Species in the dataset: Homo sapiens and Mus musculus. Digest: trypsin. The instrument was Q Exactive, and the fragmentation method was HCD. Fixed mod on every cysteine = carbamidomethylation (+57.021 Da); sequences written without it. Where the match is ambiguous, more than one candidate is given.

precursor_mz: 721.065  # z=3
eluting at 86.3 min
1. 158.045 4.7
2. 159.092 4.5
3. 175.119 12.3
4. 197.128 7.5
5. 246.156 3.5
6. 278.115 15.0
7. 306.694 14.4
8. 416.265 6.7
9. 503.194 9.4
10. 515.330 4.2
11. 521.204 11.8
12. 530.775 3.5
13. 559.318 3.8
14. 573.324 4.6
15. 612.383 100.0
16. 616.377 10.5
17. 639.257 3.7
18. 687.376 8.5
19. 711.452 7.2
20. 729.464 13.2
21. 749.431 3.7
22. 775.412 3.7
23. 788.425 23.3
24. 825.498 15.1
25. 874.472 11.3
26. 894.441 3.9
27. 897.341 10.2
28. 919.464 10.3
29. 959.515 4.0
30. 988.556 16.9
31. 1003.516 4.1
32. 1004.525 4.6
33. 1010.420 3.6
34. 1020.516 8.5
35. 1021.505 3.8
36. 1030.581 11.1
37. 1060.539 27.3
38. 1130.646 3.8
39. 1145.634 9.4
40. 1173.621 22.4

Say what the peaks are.
612.383 y6, 1060.539 b9, 1173.621 b10, 988.556 y9, 825.498 y8, 278.115 int NY, 306.694 y6^2, 175.119 y1, 874.472 b7, 1145.634 a10, 197.128 int VP, 711.452 y7, 416.265 y4, 1004.525 b8+i, 515.330 y5, 1003.516 b8, 775.412 b13^2, 530.775 b9^2

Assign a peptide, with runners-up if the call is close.
VDLRNYLEGIYNVPVAAVR
Estimated confidence: 0.99
Other contenders: none found